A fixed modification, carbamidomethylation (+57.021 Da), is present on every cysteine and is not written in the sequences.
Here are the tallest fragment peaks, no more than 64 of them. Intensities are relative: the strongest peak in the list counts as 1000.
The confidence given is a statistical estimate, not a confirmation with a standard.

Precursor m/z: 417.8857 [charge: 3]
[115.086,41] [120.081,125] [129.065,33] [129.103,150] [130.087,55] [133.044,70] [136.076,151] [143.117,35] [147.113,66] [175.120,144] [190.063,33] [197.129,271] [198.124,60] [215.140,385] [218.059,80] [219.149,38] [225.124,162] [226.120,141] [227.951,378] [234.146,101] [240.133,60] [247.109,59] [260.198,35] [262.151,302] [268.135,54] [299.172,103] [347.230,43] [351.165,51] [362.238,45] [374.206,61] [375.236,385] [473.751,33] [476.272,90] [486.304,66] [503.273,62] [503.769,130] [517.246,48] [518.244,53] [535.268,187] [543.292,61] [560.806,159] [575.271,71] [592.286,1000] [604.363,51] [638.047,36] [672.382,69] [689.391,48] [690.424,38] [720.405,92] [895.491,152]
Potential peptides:
- MPQYQKELSK (0.99)
Mods: none | Formula: C55H90N14O17S | Intensity explained: 21% | Backbone bonds with an ion: 7 of 9 | Precursor neutral mass: 1250.635 Da | Stretches of unproven order: P2-Q3, Y4-Q5
Peak identities:
[115.086,41] [unassigned] [120.081,125] [unassigned] [129.065,33] [unassigned] [129.103,150] [y1-H2O] [130.087,55] [y1-NH3] [133.044,70] [unassigned] [136.076,151] [immonium Y] [143.117,35] [unassigned] [147.113,66] [y1] [175.120,144] [unassigned] [190.063,33] [unassigned] [197.129,271] [unassigned] [198.124,60] [unassigned] [215.140,385] [unassigned] [218.059,80] [unassigned] [219.149,38] [unassigned] [225.124,162] [unassigned] [226.120,141] [unassigned] [227.951,378] [unassigned] [234.146,101] [y2] [240.133,60] [unassigned] [247.109,59] [unassigned] [260.198,35] [unassigned] [262.151,302] [unassigned] [268.135,54] [unassigned] [299.172,103] [unassigned] [347.230,43] [y3] [351.165,51] [unassigned] [362.238,45] [unassigned] [374.206,61] [y9^3] [375.236,385] [unassigned] [473.751,33] [unassigned] [476.272,90] [y4] [486.304,66] [unassigned] [503.273,62] [y8-H2O^2] [503.769,130] [y8-NH3^2] [517.246,48] [unassigned] [518.244,53] [unassigned] [535.268,187] [unassigned] [543.292,61] [unassigned] [560.806,159] [y9^2] [575.271,71] [unassigned] [592.286,1000] [unassigned] [604.363,51] [y5] [638.047,36] [unassigned] [672.382,69] [unassigned] [689.391,48] [unassigned] [690.424,38] [unassigned] [720.405,92] [unassigned] [895.491,152] [y7]

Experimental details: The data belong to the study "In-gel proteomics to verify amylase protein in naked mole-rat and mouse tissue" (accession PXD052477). The study covers Mus musculus and Heterocephalus glaber. Sample details: extract: in-gel tryptic digest. The protease used was trypsin. Instrument: Orbitrap Exploris 480, HCD.